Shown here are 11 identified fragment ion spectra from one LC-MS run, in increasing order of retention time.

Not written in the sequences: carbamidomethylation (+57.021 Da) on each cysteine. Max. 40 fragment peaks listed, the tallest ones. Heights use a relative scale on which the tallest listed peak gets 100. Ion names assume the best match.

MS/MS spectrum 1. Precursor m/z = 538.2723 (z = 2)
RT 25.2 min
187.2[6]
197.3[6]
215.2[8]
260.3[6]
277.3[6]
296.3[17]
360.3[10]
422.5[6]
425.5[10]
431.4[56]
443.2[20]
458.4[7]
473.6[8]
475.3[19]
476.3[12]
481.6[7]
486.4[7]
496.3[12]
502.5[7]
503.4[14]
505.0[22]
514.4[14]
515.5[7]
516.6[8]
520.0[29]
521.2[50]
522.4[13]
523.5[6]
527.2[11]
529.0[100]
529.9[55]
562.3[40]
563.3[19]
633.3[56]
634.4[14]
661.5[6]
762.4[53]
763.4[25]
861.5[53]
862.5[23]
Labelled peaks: 360.3 (y3+), 475.3 (y4+), 562.3 (y5+), 633.3 (y6+), 762.4 (y7+), 861.5 (y8+), 431.4 (y8++), 443.2 (b4+), 514.4 (b5+), 197.3 (b2-H2O+), 296.3 (b3-H2O+), 496.3 (b5-H2O+), 187.2 (a2+), 486.4 (a5+), 529.0 (precursor-H2O++), 563.3 (y5+ 13C), 634.4 (y6+ 13C), 763.4 (y7+ 13C), 862.5 (y8+ 13C)
Leading candidate: LTVEASDQGR
Certainty: almost certain, 99%
Other possibilities: none found
Elemental formula: C43H74N14O18 | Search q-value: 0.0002 | Protein match: Cadherin EGF LAG seven-pass G-type receptor 2 (Celsr2, Q9R0M0)

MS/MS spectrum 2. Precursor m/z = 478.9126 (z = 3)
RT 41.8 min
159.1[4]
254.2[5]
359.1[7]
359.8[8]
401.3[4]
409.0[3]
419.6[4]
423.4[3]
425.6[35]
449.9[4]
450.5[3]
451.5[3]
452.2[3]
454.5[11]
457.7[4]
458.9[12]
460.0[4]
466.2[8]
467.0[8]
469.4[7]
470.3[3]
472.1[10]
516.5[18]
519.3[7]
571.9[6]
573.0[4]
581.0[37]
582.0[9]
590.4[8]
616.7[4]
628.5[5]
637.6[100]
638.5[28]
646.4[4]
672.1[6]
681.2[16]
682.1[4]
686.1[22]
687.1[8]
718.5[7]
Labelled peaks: 519.3 (y5+), 590.4 (y6+), 718.5 (y7+), 581.0 (y12++), 646.4 (b7+), 423.4 (b9++), 458.9 (b10++)
Leading candidate: TTASGDLAQAPGAFK
Certainty: almost certain, 99%
Other possibilities: none found
Elemental formula: C62H99N17O22 | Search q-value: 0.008 | Protein match: Microtubule-associated protein (Map2, G3UZJ2)

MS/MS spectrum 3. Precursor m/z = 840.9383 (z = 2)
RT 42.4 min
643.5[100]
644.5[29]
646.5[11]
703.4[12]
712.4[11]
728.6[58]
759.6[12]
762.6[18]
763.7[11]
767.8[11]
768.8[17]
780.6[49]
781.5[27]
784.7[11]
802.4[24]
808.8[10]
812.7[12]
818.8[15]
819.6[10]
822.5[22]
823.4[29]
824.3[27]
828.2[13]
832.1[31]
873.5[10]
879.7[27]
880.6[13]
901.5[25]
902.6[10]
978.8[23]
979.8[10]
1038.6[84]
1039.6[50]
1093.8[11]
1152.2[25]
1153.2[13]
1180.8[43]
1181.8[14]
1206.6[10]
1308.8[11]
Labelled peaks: 643.5 (y6+), 780.6 (y7+), 879.7 (y8+), 978.8 (y9+), 1093.8 (y10+), 1180.8 (y11+), 1308.8 (y12+), 728.6 (y13++), 812.7 (y15++), 703.4 (b7+), 802.4 (b8+), 901.5 (b9+), 1038.6 (b10+), 1206.6 (b12+), 832.1 (precursor-H2O++), 644.5 (y6+ 13C), 781.5 (y7+ 13C), 880.6 (y8+ 13C), 902.6 (b9+ 13C), 979.8 (y9+ 13C), 1039.6 (b10+ 13C), 1181.8 (y11+ 13C)
Leading candidate: GPAFQSDVVHPASLQK
Certainty: almost certain, 99%
Other possibilities: none found
Elemental formula: C75H117N21O23 | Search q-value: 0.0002 | Protein match: Autophagy-related protein 2 homolog B (Atg2b, Q80XK6)

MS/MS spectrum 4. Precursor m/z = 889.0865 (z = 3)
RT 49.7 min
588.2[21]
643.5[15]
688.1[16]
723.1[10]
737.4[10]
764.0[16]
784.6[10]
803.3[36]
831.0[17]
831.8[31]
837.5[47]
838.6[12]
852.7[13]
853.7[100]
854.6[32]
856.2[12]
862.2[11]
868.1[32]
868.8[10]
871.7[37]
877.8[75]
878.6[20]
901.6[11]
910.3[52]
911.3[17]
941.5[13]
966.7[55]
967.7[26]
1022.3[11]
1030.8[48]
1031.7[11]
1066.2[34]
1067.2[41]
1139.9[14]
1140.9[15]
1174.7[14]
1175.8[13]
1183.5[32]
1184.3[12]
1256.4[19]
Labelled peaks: 737.4 (y7+), 723.1 (y14++), 803.3 (y15++), 853.7 (y16++), 910.3 (y17++), 966.7 (y18++), 1030.8 (y19++), 1066.2 (y20++), 1139.9 (y21++), 1183.5 (y22++), 837.5 (y24+++), 831.8 (b17++), 588.2 (b7-H2O+ or y11++)
Leading candidate: GVGSSM[+15.9949]AQLLTCAAQGNEHYTGVAAR
Certainty: highly likely, 90%
Other possibilities: none found
Elemental formula: C109H177N35O39S2 | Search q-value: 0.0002 | Protein match: Talin-2 (Tln2, Q71LX4)

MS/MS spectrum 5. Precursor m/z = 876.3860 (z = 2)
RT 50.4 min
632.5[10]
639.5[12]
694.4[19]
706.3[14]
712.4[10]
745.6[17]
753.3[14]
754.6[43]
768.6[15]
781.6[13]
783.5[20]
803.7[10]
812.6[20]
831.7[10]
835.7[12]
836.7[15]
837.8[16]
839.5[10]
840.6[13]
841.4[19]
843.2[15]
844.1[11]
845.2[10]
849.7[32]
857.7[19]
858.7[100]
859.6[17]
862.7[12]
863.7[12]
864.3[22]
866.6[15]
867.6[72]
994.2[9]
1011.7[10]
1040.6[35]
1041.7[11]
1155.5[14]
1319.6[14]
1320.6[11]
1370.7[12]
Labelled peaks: 783.5 (y6+), 1040.6 (y9+), 1155.5 (y10+), 1370.7 (y12+), 754.6 (y13++), 712.4 (b6+), 694.4 (b6-H2O+), 839.5 (b8-NH3+), 867.6 (precursor-H2O++), 1041.7 (y9+ 13C)
Leading candidate: EDHSQDGSLSTFSWR
Certainty: highly likely, 90%
Other possibilities: none found
Elemental formula: C74H106N22O28 | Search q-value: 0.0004 | Protein match: Chondroitin sulfate proteoglycan 4 (Cspg4, Q8VHY0)

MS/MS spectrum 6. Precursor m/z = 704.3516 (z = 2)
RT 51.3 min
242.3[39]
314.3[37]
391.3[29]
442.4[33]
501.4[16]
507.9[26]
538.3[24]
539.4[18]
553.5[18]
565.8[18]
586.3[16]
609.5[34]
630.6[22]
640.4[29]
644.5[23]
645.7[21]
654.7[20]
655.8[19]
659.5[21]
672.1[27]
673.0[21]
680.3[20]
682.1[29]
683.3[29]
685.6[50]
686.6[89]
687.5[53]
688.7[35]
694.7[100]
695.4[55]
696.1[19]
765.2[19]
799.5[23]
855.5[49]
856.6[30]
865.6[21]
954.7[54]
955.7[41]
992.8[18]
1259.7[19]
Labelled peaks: 538.3 (y4+), 609.5 (y5+), 855.5 (y7+), 954.7 (y8+), 553.5 (b5+), 799.5 (b7+), 683.3 (b6-NH3+), 695.4 (precursor-H2O++), 856.6 (y7+ 13C), 955.7 (y8+ 13C)
Leading candidate: NPEIVFVADM[+15.9949]TR
Certainty: highly likely, 90%
Other possibilities: none found
Elemental formula: C61H98N16O20S | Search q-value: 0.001 | Protein match: Intermembrane lipid transfer protein VPS13A (Vps13a, Q5H8C4)

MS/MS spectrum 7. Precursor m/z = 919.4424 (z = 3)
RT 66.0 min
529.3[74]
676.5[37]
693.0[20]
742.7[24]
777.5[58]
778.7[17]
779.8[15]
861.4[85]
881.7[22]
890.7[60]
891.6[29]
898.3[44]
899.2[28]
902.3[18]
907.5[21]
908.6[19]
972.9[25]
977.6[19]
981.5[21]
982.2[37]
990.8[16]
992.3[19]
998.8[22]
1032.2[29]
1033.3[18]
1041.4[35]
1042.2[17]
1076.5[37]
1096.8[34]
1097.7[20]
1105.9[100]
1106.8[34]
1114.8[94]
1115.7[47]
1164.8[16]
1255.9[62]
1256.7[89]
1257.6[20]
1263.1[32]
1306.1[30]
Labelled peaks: 529.3 (y5+), 676.5 (y6+), 777.5 (y7+), 977.6 (y9+), 990.8 (b18++), 1041.4 (b19++), 1114.8 (b20++), 693.0 (b13-H2O++), 742.7 (b14-H2O++), 1032.2 (b19-H2O++), 1105.9 (b20-H2O++), 881.7 (b16-H2O++ or b8-H2O+), 890.7 (y8+ or b16++), 1255.9 (y11+ or b23++), 778.7 (y7+ 13C)
Leading candidate: ASQSQLFHSVTDTVDYSLTM[+15.9949]PGEVK
Certainty: highly likely, 90%
Other possibilities: none found
Elemental formula: C119H186N30O43S | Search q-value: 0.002 | Protein match: Brefeldin A-inhibited guanine nucleotide-exchange protein 3 (Arfgef3, Q3UGY8)

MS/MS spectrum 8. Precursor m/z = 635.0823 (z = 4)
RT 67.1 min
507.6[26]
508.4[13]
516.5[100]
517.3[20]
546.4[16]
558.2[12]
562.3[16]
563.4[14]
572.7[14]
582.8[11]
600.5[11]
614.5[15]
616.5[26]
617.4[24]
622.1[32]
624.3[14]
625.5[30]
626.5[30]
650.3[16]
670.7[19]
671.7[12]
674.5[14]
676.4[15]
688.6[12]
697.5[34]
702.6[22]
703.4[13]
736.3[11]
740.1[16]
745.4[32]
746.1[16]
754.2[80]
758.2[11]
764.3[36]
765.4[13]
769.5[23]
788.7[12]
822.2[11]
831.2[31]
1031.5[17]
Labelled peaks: 650.3 (y5+), 764.3 (y6+), 1031.5 (y9+), 582.8 (b11++), 697.5 (b13++), 754.2 (b14++), 831.2 (b16++), 765.4 (y6+ 13C)
Leading candidate: VDSILLTHIGDDNLPGINSM[+15.9949]LQR
Certainty: highly likely, 90%
Other possibilities: none found
Elemental formula: C108H181N31O37S | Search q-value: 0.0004 | Protein match: Microtubule-associated protein 1B (Map1b, P14873)

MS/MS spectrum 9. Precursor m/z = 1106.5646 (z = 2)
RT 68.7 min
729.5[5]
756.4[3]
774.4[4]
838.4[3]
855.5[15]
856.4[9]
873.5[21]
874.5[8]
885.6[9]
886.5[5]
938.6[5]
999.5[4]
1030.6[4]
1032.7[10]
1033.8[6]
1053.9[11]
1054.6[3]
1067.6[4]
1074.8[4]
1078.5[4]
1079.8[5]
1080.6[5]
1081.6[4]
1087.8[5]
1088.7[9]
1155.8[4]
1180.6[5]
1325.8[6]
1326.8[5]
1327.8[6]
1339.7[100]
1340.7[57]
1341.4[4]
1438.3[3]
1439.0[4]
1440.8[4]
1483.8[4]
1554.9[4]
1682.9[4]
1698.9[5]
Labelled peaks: 729.5 (y6+), 885.6 (y8+), 1032.7 (y9+), 1339.7 (y12+), 1439.0 (y13+), 1682.9 (y15+), 774.4 (b6+), 873.5 (b7+), 1067.6 (b9+), 1180.6 (b10+), 1327.8 (b11+), 1483.8 (b13+), 756.4 (b6-H2O+), 855.5 (b7-H2O+), 874.5 (b7+ 13C), 886.5 (y8+ 13C), 1033.8 (y9+ 13C), 1340.7 (y12+ 13C)
Leading candidate: SQQWEDVPPIFGVQQQVAR
Certainty: highly likely, 90%
Other possibilities: none found
Elemental formula: C99H150N28O30 | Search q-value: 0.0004 | Protein match: Teneurin-3 (Tenm3, Q9WTS6)

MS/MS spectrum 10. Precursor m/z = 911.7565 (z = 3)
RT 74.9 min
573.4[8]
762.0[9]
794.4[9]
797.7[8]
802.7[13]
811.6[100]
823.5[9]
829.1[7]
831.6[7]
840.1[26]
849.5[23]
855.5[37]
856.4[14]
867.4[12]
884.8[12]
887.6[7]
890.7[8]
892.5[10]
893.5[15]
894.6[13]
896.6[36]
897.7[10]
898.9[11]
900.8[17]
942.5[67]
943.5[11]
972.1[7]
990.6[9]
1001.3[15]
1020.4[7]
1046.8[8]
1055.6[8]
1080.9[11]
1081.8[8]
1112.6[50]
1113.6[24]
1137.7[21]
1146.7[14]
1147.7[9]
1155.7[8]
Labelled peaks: 855.5 (y7+), 942.5 (y8+), 1055.6 (y9+), 1112.6 (y10+), 794.4 (y14++), 892.5 (y16++), 1001.3 (y18++), 1080.9 (y19++), 1137.7 (y20++), 573.4 (b6+), 893.5 (b8+), 1146.7 (b11+), 762.0 (b14++), 811.6 (b15++), 840.1 (b16++), 896.6 (b17++), 802.7 (b15-H2O++), 887.6 (b17-H2O++), 856.4 (y7+ 13C), 943.5 (y8+ 13C), 1113.6 (y10+ 13C), 1147.7 (b11+ 13C)
Leading candidate: AMSAVLCCGPVFDNVGLSPDGYLYK
Certainty: highly likely, 90%
Other possibilities: none found
Elemental formula: C121H185N29O37S3 | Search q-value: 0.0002 | Protein match: Protein furry homolog (Fry, E9Q8I9)

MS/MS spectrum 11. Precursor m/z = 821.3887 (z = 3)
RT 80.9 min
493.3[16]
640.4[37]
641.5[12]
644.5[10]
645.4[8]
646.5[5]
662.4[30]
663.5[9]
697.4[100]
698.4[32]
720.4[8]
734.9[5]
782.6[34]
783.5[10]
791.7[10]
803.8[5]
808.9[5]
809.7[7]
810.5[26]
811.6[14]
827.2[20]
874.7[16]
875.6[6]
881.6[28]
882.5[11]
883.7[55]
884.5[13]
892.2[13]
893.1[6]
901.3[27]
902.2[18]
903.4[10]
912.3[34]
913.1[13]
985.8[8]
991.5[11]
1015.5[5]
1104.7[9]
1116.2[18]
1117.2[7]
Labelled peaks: 493.3 (y4+), 640.4 (y5+), 697.4 (y6+), 810.5 (y7+), 881.6 (y8+), 901.3 (y16++), 662.4 (b6+), 734.9 (b13++), 791.7 (b14++), 827.2 (b15++), 883.7 (b16++), 912.3 (b17++), 985.8 (b18++), 1116.2 (b20++), 892.2 (y16-H2O++), 644.5 (b6-H2O+), 782.6 (b14-H2O++), 874.7 (b16-H2O++), 641.5 (y5+ 13C), 663.5 (b6+ 13C), 698.4 (y6+ 13C), 811.6 (y7+ 13C), 882.5 (y8+ 13C)
Leading candidate: SM[+15.9949]SINLPM[+15.9949]SCLDSIALGFNFGR
Certainty: highly likely, 90%
Other possibilities: none found
Elemental formula: C105H168N28O34S3 | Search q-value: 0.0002 | Protein match: Microtubule-associated protein 2 (Map2, P20357)

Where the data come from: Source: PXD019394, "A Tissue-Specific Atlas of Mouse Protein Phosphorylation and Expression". The sample comes from Mus musculus. Tissue protein extracts separated by SDS-PAGE (65 µg), gel slices digested in-gel with trypsin; phosphopeptides enriched by SCX fractionation and IMAC; LC-MS/MS on LTQ-Velos-Orbitrap. The sample: run type: fraction series; material: brain; extract: whole proteome, in-gel tryptic digest; fraction: 2. enzyme=trypsin. MS2 fragmentation method: CID. Fragment tolerance: 0.5 m/z.